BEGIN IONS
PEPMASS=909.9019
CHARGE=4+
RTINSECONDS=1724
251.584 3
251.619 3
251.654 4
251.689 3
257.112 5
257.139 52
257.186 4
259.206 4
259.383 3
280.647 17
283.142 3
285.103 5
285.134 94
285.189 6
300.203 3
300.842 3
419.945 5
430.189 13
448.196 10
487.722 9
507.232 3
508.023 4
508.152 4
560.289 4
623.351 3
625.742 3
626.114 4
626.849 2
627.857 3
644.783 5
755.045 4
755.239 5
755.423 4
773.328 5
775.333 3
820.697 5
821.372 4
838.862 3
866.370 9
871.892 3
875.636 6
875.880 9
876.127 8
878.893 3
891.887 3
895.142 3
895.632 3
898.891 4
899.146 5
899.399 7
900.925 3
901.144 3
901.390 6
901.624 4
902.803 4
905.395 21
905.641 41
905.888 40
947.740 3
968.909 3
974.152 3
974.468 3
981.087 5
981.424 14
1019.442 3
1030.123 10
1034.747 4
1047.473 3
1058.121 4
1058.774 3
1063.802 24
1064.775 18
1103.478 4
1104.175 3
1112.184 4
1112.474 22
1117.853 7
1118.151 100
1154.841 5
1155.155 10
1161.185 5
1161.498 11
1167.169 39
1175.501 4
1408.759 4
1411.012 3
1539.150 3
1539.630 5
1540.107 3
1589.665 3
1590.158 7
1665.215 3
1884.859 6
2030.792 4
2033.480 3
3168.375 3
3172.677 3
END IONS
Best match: HFYTFTNEHHRETYVEQEQGENANDRNDR (prob. 99%)
Elemental formula: C153H218N50O55
Calculated mass: 3635.5799 Da
Mass error: -0.4 ppm
Intensity explained: 65%
Bonds covered: 15 of 28
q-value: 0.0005
Species: Homo sapiens
Precursor neutral mass: 3635.578 Da
Stretches of unproven order: T6-E8, H10-E12, Y14-E16, Q17-E18, Q19-G20, N22-D25, R26-D28
Peaks accounted for:
mz,ion
560.289,y4
280.647,y4++
487.722,y8++
1103.478,y9
644.783,y11++
430.189,y11+++
773.328,y13++
968.909,y16++
1019.442,y17++
820.697,y20+++
866.370,y21+++
981.087,y24+++
1030.123,y25+++
1063.802,y26+++
1118.151,y27+++
838.862,y27++++
1167.169,y28+++
875.636,y28++++
285.134,b2
448.196,b3
1539.150,b25++
1154.841,b28+++
1665.215,b27-H2O++
257.139,a2
905.395,p-H2O++++
905.641,p-NH3++++
875.880,y28++++ M+1
876.127,y28++++ M+2
905.888,p-NH3++++ M+1
981.424,y24+++ M+1

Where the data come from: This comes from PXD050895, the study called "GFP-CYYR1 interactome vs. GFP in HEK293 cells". Taxonomy: Homo sapiens. The proteins were cleaved with trypsin. Instrument used: Q Exactive HF-X. Fragmentation used: HCD.